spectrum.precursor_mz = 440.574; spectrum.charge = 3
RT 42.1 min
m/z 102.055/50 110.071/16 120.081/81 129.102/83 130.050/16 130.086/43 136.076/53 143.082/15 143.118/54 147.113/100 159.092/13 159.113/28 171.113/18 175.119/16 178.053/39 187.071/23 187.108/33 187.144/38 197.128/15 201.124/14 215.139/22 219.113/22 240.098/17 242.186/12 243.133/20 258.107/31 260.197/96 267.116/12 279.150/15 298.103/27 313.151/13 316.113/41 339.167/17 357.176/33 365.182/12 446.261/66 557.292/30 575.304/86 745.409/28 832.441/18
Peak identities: 147.113 [y1 +K] | 260.197 [y2 +L] | 446.261 [y4 +GE] | 832.441 [y8] | 187.108 [b2 +VS] | 575.304 [b6] | 745.409 [b8 +GL] | 129.102 [y1-H2O] | 130.086 [y1-NH3] | 242.186 [y2-H2O] | 279.150 [y5-H2O(2+)] | 357.176 [b4-H2O] | 557.292 [b6-H2O] | 159.113 [a2] | 143.118 [int GL-CO] | 171.113 [int GL] | 187.071 [int EG] | 187.144 [int TL-CO] | 197.128 [int TL-H2O] | 201.124 [int LS] | 215.139 [int TL] | 243.133 [int LE] | 298.103 [int EGE-H2O] | 316.113 [int EGE] | 102.055 [Imm-E]
Hits:
  VSSTLSGLEGELK 99%
PTMs: none
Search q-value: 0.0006
Order not fixed by the main ion series: V1-S2, S3-L5, G7-L8, G10-E11

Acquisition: The proteins underwent trypsin digestion. Acquisition: HCD on Q Exactive Plus.